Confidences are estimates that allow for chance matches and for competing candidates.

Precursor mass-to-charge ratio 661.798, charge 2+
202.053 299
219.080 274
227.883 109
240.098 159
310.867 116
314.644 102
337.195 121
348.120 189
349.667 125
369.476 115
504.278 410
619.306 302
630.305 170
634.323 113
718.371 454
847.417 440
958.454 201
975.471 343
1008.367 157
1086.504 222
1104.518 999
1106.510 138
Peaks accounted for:
504.278	y4
619.306	y5
718.371	y6
847.417	y7
975.471	y8
1104.518	y9
219.080	b2
348.120	b3
958.454	y8-NH3
1086.504	y9-H2O
Sequence: AM(+15.99)EQEVDESIR, probability 0.99
Mods: oxidation on M2
Calculated mass: 1321.5820 Da
Bonds covered: 6 of 10
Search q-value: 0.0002
Protein: DNA primase (dnaG, Q8KC38)
Residues: 610-620
Residues whose order the peaks leave open: A1-M2, E8-R11

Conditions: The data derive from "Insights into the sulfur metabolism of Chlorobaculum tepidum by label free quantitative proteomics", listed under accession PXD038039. The sample is from Chlorobaculum tepidum TLS. The sample: material: extracellular sulfur globules; time: 40 hours post incubation. Protease used: trypsin. Ions fragmented via HCD.